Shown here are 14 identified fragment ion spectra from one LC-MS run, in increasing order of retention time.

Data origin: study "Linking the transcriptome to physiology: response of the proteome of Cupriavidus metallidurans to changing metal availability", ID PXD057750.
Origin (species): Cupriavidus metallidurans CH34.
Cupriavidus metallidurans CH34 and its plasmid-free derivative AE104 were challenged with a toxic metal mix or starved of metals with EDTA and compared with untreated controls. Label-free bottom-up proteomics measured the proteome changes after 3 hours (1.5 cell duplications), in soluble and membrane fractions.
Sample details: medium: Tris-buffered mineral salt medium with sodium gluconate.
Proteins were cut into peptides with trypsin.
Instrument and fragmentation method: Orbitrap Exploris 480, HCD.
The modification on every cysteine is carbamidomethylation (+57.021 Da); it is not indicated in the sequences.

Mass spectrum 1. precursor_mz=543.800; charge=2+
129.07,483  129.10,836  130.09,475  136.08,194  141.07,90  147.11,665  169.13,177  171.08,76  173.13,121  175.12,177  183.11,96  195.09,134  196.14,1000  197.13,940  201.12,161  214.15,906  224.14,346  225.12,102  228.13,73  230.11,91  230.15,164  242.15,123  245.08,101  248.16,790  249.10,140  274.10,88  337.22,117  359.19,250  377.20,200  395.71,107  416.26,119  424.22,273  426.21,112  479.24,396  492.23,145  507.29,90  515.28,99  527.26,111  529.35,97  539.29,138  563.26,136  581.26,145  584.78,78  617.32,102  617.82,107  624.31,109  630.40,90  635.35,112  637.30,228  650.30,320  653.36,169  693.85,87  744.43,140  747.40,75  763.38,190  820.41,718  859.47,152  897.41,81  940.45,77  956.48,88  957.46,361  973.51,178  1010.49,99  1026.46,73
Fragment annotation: 175.12 is y1, 416.26 is y4, 529.35 is y5, 630.40 is y6, 744.43 is y7, 859.47 is y8, 973.51 is y9, 228.13 is b2, 956.48 is y9-17
Interpretation: INDNTLAVAR
Match probability: 90%
Probably co-isolated: QILSTQHGLSADETK/3 at m/z 543.28, with 147.11 is y1, 242.15 is b2, 248.16 is y2, 377.20 is y3, 492.23 is y4, 563.26 is y5, 650.30 is y6, 763.38 is y7, 820.41 is y8, 957.46 is y9

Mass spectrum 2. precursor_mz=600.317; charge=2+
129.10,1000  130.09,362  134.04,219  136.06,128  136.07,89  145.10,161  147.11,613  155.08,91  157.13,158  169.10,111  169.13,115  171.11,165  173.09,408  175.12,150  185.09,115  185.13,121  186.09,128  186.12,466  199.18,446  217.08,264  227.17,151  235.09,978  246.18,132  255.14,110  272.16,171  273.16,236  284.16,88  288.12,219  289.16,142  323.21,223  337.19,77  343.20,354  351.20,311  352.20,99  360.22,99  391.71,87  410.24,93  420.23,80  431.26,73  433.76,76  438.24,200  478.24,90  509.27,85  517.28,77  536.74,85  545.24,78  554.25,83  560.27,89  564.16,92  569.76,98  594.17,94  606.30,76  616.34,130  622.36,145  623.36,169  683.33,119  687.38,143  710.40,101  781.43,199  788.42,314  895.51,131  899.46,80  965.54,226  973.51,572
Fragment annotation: 134.04 is y1, 235.09 is y2, 186.12 is b2, 273.16 is b3, 623.36 is b7, 710.40 is b8, 781.43 is b9, 965.54 is b11, 217.08 is y2-18, 288.12 is y3-18, 169.10 is b2-17, 255.14 is b3-18, 352.20 is b4-18, 272.16 is int SAL, 284.16 is int PVS, 343.20 is int SALA, 351.20 is int PGPV, 438.24 is int PGPVS, 509.27 is int PGPVSA
Interpretation: GKSPGPVSALATD
Match probability: 99%

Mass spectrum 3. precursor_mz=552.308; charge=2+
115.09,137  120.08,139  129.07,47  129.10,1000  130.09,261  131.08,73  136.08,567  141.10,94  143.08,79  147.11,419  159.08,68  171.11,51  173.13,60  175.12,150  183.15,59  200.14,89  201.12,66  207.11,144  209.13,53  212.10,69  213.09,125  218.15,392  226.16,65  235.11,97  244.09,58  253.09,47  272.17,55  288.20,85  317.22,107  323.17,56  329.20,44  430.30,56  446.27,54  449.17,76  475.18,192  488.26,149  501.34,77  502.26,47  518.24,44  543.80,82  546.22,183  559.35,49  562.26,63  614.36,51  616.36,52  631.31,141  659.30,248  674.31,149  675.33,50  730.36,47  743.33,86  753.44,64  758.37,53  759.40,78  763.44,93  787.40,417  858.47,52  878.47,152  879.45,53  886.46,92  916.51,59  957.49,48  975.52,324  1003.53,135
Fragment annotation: 147.11 is y1, 218.15 is y2, 317.22 is y3, 430.30 is y4, 501.34 is y5, 616.36 is y6, 763.44 is y7, 878.47 is y8, 975.52 is y9, 488.26 is y9^2, 226.16 is b2, 674.31 is b6, 787.40 is b7, 886.46 is b8, 957.49 is b9, 129.10 is y1-18, 130.09 is y1-17, 200.14 is y2-18, 201.12 is y2-17, 209.13 is b2-17, 323.17 is b3-18, 858.47 is a8, 543.80 is prec-17^2, 449.17 is int DFDA, 546.22 is int PDFDA, 659.30 is int PDFDAL, 120.08 is immonium F
Interpretation: KPDFDALVAK
Match probability: 99%

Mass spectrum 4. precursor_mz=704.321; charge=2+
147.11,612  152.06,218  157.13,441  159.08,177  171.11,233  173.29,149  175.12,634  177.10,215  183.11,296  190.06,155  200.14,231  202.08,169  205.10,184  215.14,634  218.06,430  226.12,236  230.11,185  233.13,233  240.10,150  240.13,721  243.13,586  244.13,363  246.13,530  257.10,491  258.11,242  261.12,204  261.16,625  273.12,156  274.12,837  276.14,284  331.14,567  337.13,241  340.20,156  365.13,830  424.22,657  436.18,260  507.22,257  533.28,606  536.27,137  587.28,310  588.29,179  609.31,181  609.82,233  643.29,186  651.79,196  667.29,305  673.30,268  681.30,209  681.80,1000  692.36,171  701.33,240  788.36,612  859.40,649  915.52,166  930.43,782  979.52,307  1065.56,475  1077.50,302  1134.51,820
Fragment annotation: 147.11 is y1, 261.16 is y2, 424.22 is y3, 587.28 is y4, 701.33 is y5, 788.36 is y6, 859.40 is y7, 930.43 is y8, 1077.50 is y9, 1134.51 is y10, 274.12 is b2, 331.14 is b3, 244.13 is y2-17, 246.13 is a2, 230.11 is int AAS, 273.12 is int ASN, 276.14 is int GFA, 365.13 is int CGF
Interpretation: LCGFAASNYYNK
Match probability: 99%

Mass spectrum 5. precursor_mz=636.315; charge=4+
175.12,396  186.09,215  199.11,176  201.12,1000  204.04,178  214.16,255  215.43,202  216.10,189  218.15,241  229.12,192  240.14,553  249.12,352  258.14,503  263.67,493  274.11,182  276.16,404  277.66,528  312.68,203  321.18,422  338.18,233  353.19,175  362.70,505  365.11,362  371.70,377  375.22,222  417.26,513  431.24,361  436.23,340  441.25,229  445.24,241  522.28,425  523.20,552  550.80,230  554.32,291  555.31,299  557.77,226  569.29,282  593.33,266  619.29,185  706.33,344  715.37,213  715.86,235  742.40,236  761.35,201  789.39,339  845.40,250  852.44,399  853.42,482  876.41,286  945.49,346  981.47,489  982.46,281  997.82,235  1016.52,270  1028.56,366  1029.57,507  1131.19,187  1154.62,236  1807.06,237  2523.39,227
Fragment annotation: 276.16 is y2, 375.22 is y3, 593.33 is y5, 981.47 is y9, 417.26 is b3, 554.32 is b4, 277.66 is b4^2, 321.18 is b5^2, 742.40 is b6, 371.70 is b6^2, 445.24 is b7^2, 258.14 is y2-18, 362.70 is b6-18^2, 436.23 is b7-18^2
Interpretation: RLFHSTFATEDQKEGMAAFVEK
Match probability: 99%

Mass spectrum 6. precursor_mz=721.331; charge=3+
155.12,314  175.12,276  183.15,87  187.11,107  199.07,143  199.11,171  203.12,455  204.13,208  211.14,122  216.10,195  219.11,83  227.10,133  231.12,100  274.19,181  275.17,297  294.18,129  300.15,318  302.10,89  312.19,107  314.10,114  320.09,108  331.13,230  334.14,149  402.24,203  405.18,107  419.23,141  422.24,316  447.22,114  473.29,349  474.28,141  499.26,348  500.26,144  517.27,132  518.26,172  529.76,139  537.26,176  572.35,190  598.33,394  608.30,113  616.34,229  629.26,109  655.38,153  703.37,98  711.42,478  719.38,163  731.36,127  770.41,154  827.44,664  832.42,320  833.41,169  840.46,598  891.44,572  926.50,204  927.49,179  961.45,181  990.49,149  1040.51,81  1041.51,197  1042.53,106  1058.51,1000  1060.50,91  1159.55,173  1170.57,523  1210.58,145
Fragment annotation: 175.12 is y1, 274.19 is y2, 517.27 is y4, 616.34 is y5, 731.36 is y6, 832.42 is y7, 961.45 is y8, 1058.51 is y9, 529.76 is y9^2, 1159.55 is y10, 231.12 is b2, 629.26 is b6, 499.26 is y4-18, 598.33 is y5-18, 1040.51 is y9-18, 203.12 is a2, 294.18 is int PLT-18, 302.10 is int DDA, 312.19 is int PLT
Interpretation: VMDDAPLTCTPETDVNEVR
Match probability: 99%
Probably co-isolated: LRNDVLESQDVGDM[+15.9949]VANLR/3 at m/z 720.70, with 402.24 is y3, 572.35 is y5, 719.38 is y6, 840.46 is b7, 891.44 is y8, 927.49 is b8, 1170.57 is b10

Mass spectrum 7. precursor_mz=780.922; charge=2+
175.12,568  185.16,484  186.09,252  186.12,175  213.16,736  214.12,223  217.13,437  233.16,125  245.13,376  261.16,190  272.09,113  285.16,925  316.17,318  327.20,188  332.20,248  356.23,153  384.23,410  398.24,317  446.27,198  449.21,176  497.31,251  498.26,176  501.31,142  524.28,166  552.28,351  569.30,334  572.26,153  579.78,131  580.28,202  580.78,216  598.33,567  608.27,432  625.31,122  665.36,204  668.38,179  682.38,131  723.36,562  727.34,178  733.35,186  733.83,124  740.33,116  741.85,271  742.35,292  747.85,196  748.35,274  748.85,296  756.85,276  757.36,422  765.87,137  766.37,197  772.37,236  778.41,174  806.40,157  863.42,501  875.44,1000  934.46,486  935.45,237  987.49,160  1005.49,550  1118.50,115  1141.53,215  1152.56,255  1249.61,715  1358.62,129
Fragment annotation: 175.12 is y1, 446.27 is y4, 806.40 is y8, 863.42 is y9, 934.46 is y10, 1005.49 is y11, 1152.56 is y12, 1249.61 is y13, 625.31 is y13^2, 213.16 is b2, 316.17 is y3-17, 987.49 is y11-18, 185.16 is a2, 186.09 is int AGG
Interpretation: LVVPFAAGGSTDLSAR
Match probability: 99%

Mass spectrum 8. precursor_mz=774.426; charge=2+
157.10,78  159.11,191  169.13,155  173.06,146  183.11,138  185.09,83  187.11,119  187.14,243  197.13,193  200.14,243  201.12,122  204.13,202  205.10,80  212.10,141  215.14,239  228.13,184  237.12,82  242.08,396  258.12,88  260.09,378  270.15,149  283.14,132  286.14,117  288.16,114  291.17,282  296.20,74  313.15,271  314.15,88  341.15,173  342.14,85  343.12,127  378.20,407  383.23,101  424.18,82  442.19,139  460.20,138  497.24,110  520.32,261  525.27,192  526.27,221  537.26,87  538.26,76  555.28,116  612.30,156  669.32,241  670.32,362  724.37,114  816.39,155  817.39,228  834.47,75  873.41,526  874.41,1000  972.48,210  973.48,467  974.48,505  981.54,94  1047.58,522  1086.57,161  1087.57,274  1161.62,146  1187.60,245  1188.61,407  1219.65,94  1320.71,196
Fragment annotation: 724.37 is y6, 1047.58 is y9, 1219.65 is y11, 1320.71 is y12, 228.13 is b2, 200.14 is a2
Interpretation: QVTTAPLLAETFTR
Match probability: 90%

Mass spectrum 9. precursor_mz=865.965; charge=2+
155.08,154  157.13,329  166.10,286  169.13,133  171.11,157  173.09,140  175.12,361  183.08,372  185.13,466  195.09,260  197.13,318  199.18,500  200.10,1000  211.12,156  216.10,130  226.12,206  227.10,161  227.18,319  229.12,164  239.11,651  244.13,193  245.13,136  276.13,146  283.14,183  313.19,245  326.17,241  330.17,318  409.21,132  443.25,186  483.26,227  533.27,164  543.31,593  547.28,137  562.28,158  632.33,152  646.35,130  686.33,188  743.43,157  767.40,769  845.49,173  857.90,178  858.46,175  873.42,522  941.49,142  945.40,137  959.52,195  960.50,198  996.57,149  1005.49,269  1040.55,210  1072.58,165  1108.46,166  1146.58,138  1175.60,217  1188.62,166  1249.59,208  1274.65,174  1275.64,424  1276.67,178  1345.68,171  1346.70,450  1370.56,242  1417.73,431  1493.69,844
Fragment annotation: 543.31 is y5, 743.43 is y7, 858.46 is y8, 1005.49 is y9, 1175.60 is y11, 227.18 is b2, 443.25 is b4, 1188.62 is b11, 941.49 is y9-64, 1040.55 is y10-64, 199.18 is a2
Interpretation: IITDLAVM[+15.9949]DVTPEGLK
Match probability: 90%

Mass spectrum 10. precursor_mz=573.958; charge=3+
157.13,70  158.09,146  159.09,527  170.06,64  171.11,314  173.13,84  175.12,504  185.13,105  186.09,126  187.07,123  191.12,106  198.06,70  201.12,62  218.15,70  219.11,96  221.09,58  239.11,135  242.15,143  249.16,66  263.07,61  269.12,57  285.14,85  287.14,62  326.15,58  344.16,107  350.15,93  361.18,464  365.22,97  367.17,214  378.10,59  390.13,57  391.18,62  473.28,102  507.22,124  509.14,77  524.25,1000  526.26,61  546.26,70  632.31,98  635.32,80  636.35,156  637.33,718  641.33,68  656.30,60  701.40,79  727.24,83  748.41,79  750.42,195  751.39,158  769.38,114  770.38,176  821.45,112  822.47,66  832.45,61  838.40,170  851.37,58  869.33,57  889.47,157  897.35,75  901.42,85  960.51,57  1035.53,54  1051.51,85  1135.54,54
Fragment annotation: 175.12 is y1, 473.28 is y4, 636.35 is y5, 838.40 is y7, 285.14 is b2, 769.38 is b6, 158.09 is y1-17, 159.09 is immonium W
Interpretation: FHWQGLLSDYVQAR
Match probability: 99%
Probably co-isolated: AVAFM[+15.9949]MDDALLYGER/3 at m/z 573.27, with 171.11 is b2, 242.15 is b3, 361.18 is y3, 524.25 is y4, 637.33 is y5, 821.45 is y7, 897.35 is b8, 1051.51 is y9

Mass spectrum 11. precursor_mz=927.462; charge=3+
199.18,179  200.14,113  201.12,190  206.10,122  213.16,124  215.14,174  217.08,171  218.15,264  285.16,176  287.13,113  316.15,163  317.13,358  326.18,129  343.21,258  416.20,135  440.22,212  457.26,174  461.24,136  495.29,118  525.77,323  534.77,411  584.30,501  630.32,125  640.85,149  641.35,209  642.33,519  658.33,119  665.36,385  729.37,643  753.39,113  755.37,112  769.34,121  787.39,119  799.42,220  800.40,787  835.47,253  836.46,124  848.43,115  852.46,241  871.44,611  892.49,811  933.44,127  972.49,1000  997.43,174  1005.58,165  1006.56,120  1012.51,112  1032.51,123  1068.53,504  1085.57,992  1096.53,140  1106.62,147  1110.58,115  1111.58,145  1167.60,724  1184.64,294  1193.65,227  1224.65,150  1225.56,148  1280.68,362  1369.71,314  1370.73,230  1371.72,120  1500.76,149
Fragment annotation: 218.15 is y2, 665.36 is y6, 835.47 is y8, 892.49 is y9, 1005.58 is y10, 1106.62 is y11, 1193.65 is y12, 799.42 is b8, 200.14 is y2-18, 201.12 is y2-17, 933.44 is y18-17^2, 495.29 is b5-18, 199.18 is a2
Interpretation: LLQSASQAVSDEDGWSTLGGIGNYIAK
Match probability: 90%

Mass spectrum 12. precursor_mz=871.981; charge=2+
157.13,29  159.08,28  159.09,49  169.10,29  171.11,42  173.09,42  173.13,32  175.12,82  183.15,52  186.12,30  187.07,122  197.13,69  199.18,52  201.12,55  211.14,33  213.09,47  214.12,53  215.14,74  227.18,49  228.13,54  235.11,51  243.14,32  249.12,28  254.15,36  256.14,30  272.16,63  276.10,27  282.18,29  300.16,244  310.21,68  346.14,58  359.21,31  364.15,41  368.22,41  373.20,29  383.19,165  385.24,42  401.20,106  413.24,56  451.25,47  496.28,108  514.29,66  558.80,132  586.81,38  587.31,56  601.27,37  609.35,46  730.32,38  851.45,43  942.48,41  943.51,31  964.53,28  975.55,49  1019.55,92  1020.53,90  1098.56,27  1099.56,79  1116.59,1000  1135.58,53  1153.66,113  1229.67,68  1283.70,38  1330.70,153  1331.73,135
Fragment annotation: 175.12 is y1, 1019.55 is y8, 1116.59 is y9, 558.80 is y9^2, 1229.67 is y10, 1330.70 is y11, 187.07 is b2, 300.16 is b3, 413.24 is b4, 514.29 is b5, 1098.56 is y9-18, 1099.56 is y9-17, 496.28 is b5-18, 609.35 is b6-18, 159.08 is a2, 272.16 is a3, 385.24 is a4, 183.15 is int LP-28, 197.13 is int IT-18, 199.18 is int II-28, 211.14 is int LP, 215.14 is int IT, 227.18 is int II, 243.14 is int EI, 730.32 is int PPMQFE
Interpretation: GEIITLPPMQFEVLR
Match probability: 99%

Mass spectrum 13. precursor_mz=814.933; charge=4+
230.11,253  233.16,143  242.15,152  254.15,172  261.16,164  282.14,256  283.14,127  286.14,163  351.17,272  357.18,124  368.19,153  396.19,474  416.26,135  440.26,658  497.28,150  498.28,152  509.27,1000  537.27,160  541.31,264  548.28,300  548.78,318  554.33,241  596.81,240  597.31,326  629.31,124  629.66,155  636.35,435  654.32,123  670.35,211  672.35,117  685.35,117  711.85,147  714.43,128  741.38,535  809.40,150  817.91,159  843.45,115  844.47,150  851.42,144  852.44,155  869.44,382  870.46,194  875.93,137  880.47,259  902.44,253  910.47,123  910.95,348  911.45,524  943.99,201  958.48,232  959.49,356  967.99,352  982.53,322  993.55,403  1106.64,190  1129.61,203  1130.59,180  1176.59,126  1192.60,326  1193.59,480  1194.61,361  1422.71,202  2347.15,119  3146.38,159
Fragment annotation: 440.26 is y4, 541.31 is y5, 670.35 is y6, 741.38 is y7, 869.44 is y8, 982.53 is y9, 1129.61 is y10, 537.27 is b5, 636.35 is b6, 880.47 is b8, 993.55 is b9, 497.28 is b9^2, 1106.64 is b10, 1194.61 is b21^2, 852.44 is y8-17, 254.15 is b3-18
Interpretation: ATVHQVPFLLATQIESYTQFLQAETPPAR
Match probability: 90%

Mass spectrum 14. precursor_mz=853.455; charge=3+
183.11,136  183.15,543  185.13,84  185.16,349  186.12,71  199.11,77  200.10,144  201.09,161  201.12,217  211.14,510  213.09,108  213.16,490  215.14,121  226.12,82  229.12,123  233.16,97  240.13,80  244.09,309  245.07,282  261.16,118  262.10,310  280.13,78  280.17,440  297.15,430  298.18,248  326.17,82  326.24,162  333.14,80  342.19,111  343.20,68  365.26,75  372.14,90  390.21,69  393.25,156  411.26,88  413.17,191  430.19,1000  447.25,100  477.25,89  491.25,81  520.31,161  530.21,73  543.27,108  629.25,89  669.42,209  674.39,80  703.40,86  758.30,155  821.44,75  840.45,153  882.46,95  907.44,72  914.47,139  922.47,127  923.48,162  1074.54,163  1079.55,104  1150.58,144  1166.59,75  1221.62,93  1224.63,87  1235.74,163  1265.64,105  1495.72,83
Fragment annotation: 447.25 is y5, 674.39 is y7, 821.44 is y8, 1079.55 is y11, 1150.58 is y12, 1221.62 is y13, 201.09 is b2, 882.46 is b9, 1224.63 is b13, 201.12 is y2-17, 343.20 is y4-17
Interpretation: EAAGPLTLEAALSLAAGSNFNLSAAAK
Match probability: 90%
Probably co-isolated: LVLFETPNCWAEVSAPLSLPAQD/3 at m/z 853.10, with 213.16 is b2, 262.10 is y2, 326.24 is b3, 333.14 is y3, 430.19 is y4, 543.27 is y5, 703.40 is b6, 840.45 is y8